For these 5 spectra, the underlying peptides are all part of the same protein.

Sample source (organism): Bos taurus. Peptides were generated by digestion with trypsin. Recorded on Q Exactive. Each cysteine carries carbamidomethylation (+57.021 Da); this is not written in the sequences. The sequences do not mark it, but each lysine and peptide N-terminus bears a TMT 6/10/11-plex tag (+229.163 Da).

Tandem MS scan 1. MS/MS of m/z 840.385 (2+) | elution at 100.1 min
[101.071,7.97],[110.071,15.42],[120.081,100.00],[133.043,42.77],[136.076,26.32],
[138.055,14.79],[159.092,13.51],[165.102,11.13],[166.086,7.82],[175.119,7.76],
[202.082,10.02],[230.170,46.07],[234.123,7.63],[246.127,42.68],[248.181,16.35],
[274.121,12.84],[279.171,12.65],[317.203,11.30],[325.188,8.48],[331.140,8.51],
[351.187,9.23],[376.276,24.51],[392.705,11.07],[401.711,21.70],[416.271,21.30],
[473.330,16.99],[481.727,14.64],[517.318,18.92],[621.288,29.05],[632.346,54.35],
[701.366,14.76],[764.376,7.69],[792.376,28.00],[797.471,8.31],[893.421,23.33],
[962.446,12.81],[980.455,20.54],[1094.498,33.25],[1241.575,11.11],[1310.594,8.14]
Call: SVTDCTSNFCLF - 99%
Peak identities: 120.081 (imm F), 133.043 (imm C(cam)), 166.086 (y1), 202.082 (int(SN)), 230.170 (whole tag), 246.127 (int(CL-CO)), 274.121 (int(CL)), 279.171 (y2), 317.203 (b1), 416.271 (b2), 517.318 (b3), 632.346 (b4), 764.376 (a5), 792.376 (b5), 893.421 (b6), 962.446 (b7-H2O), 980.455 (b7), 1094.498 (b8), 1241.575 (b9)

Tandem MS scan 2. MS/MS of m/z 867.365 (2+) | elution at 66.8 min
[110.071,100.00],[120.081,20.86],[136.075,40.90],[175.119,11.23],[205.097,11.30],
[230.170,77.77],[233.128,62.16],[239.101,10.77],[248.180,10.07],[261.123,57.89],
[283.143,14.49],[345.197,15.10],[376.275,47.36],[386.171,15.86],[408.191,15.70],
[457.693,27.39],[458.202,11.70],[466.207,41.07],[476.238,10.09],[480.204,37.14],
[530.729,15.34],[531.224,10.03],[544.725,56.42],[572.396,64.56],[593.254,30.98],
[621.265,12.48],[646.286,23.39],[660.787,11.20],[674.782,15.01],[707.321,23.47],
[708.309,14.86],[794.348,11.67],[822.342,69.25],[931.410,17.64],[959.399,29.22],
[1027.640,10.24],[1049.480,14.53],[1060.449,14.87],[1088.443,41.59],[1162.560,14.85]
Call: CACSNHEPYFGY - 99%
Peak identities: 110.071 (imm H), 120.081 (imm F), 136.075 (imm Y), 205.097 (int(FG)), 230.170 (whole tag), 233.128 (int(PY-CO)), 239.101 (y2), 261.123 (int(PY)), 386.171 (y3), 408.191 (int(PYF)), 480.204 (b6(2+)), 531.224 (y4-H2O), 544.725 (b7(2+)), 593.254 (b8(2+)), 621.265 (b3), 646.286 (y5), 674.782 (b9(2+)), 794.348 (a5), 822.342 (b5), 931.410 (a6), 959.399 (b6), 1060.449 (a7), 1088.443 (b7)

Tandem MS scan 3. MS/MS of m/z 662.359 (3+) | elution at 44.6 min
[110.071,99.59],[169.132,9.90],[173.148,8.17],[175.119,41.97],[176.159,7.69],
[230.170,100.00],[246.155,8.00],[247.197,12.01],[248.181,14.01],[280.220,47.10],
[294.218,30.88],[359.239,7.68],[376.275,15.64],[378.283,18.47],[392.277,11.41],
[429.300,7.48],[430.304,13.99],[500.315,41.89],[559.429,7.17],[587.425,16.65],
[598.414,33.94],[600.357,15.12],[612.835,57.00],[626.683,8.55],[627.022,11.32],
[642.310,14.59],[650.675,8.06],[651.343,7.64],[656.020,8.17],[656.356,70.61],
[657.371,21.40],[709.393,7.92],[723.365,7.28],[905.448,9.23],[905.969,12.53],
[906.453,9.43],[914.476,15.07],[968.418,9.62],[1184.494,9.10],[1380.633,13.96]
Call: KPVTDAENCH(ox)LAR - 90%
Peak identities: 110.071 (imm H), 175.119 (y1), 230.170 (whole tag), 246.155 (y2), 294.218 (b1(2+)), 359.239 (y3), 392.277 (b3(2+)), 500.315 (b5(2+)), 559.429 (a1), 587.425 (b1), 600.357 (b7(2+)), 656.356 (p-H2O(3+)), 657.371 (b8(2+)), 905.969 (b12(2+)), 1184.494 (y10-H2O), 1380.633 (y12-H2O)

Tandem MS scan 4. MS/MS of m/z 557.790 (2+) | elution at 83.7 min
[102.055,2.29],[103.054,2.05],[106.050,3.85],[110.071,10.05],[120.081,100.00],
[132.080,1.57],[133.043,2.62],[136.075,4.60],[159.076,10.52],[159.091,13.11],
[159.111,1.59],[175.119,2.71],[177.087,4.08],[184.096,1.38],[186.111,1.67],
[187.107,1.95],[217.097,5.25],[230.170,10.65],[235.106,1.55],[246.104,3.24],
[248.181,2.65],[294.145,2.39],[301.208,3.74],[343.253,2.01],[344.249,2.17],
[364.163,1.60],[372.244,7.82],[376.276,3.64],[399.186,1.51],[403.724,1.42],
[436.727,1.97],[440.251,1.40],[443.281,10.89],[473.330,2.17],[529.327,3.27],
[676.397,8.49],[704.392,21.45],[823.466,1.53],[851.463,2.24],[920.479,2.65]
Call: AAANFFSAS - 99%
Peak identities: 106.050 (y1), 120.081 (imm F), 159.076 (y2-H2O), 177.087 (y2), 217.097 (int(FS-H2O)), 230.170 (whole tag), 235.106 (int(FS)), 301.208 (b1), 344.249 (a2), 372.244 (b2), 443.281 (b3), 676.397 (a5), 704.392 (b5), 823.466 (a6), 851.463 (b6), 920.479 (b7-H2O)

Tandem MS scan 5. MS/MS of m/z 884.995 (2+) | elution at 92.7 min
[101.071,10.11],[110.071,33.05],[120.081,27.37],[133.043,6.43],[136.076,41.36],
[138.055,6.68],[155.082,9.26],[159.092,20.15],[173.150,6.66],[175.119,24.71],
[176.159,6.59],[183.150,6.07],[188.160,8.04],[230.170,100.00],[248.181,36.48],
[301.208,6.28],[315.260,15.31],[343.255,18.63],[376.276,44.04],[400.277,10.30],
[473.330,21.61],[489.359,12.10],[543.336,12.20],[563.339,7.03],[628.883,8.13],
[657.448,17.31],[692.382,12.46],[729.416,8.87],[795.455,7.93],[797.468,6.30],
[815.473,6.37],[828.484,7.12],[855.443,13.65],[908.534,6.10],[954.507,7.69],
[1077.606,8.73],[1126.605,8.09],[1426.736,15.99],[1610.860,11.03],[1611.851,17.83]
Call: LGYEYVTALQNLR - 99%
Peak identities: 101.071 (imm Q), 136.076 (imm Y), 175.119 (y1), 230.170 (whole tag), 315.260 (a1), 343.255 (b1), 400.277 (b2), 563.339 (b3), 692.382 (b4), 797.468 (y7-H2O), 815.473 (y7), 855.443 (b5), 954.507 (b6), 1077.606 (y9), 1126.605 (b8), 1426.736 (y12)

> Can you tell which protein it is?
Serotransferrin (TF, Q29443).

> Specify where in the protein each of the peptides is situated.
AAANFFSAS (167-175), CACSNHEPYFGY (200-211), LGYEYVTALQNLR (338-350), KPVTDAENCHLAR (595-607), SVTDCTSNFCLF (637-648).

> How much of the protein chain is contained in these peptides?
59 of 704 residues covered (8%).